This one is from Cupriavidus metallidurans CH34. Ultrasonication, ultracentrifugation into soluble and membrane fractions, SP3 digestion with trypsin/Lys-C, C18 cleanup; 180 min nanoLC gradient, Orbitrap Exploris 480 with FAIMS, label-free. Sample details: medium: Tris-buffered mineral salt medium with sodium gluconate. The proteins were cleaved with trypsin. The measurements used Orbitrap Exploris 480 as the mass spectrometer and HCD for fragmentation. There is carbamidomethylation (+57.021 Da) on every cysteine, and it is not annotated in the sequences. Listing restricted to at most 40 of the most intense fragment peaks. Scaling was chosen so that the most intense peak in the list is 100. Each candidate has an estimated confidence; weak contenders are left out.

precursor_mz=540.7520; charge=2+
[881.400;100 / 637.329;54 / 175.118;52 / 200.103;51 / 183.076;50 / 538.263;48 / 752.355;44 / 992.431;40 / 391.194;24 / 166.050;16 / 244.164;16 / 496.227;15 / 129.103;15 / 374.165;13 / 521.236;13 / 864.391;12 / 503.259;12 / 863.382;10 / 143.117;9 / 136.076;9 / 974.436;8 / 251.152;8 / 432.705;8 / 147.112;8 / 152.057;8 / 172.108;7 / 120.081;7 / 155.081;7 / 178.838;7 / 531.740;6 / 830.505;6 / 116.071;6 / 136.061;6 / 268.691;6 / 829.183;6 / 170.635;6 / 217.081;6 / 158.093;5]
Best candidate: AQEDVFSER, almost certain
Mods: none; Share of listed intensity explained: 75%; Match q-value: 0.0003; Taxon: Cupriavidus metallidurans; Residues whose order the peaks leave open: A1-Q2, S7-E8
Peak identities:
[881.400;100 "y7" / 637.329;54 "y5" / 175.118;52 "y1" / 200.103;51 "b2" / 183.076;50 "b2-17" / 538.263;48 "y4" / 752.355;44 "y6" / 992.431;40 "y8-17" / 391.194;24 "y3" / 166.050;16 "?" / 244.164;16 "?" / 496.227;15 "y8-18^2+" / 129.103;15 "?" / 374.165;13 "y3-17" / 521.236;13 "y4-17" / 864.391;12 "?" / 503.259;12 "?" / 863.382;10 "y7-18" / 143.117;9 "?" / 136.076;9 "?" / 974.436;8 "?" / 251.152;8 "?" / 432.705;8 "?" / 147.112;8 "?" / 152.057;8 "?" / 172.108;7 "a2" / 120.081;7 "immonium F" / 155.081;7 "?" / 178.838;7 "?" / 531.740;6 "precursor-18^2+" / 830.505;6 "?" / 116.071;6 "?" / 136.061;6 "?" / 268.691;6 "?" / 829.183;6 "?" / 170.635;6 "?" / 217.081;6 "internal SE" / 158.093;5 "y1-17"]